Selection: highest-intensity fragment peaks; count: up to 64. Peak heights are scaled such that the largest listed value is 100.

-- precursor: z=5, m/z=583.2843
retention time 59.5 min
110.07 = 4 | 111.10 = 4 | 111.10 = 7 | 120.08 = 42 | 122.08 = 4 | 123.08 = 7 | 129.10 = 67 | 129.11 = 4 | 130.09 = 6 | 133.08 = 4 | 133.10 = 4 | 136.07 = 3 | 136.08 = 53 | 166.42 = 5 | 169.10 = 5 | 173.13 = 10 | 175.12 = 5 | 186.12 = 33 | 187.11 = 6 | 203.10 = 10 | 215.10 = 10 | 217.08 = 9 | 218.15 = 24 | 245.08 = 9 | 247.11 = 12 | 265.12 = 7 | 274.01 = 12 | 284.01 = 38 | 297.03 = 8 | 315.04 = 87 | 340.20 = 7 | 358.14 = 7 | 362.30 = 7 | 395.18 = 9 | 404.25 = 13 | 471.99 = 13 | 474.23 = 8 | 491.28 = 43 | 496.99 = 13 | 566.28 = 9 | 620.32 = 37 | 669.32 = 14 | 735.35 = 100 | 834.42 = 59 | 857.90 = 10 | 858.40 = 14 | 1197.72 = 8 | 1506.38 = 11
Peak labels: imm H (110.07), imm F (120.08), y1-H2O (129.10), y1-NH3 (130.09), b3-H2O^2 (133.08), imm Y (136.08), b2-NH3 (169.10), b2 (186.12), SV internal (187.11), VD internal (215.10), ES internal (217.08), y2 (218.15), DE internal (245.08), YT-H2O internal (247.11), YT internal (265.12), y4 (404.25), y5 (491.28), b10-H2O^2 (566.28), y6 (620.32), b12^2 (669.32), y7 (735.35), y8 (834.42), b15^2 (857.90), b15^2 13C (858.40)
Peptide candidates:
1. GKPVHHFMNTSTFTEYTVVDESSVAK picked at isotope +1 (probable)
Modified residues: none | Intensity explained: 67% | From protein: All-trans-retinol dehydrogenase [NAD(+)] ADH7 (ADH7, P40394) | Location: 146-171 | Stretches of unproven order: G1-K2, P3-T12, F13-E15, Y16-V18, S23-V24, A25-K26

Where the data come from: Sample origin: Homo sapiens. Digestion was done with trypsin. Acquired with HCD fragmentation.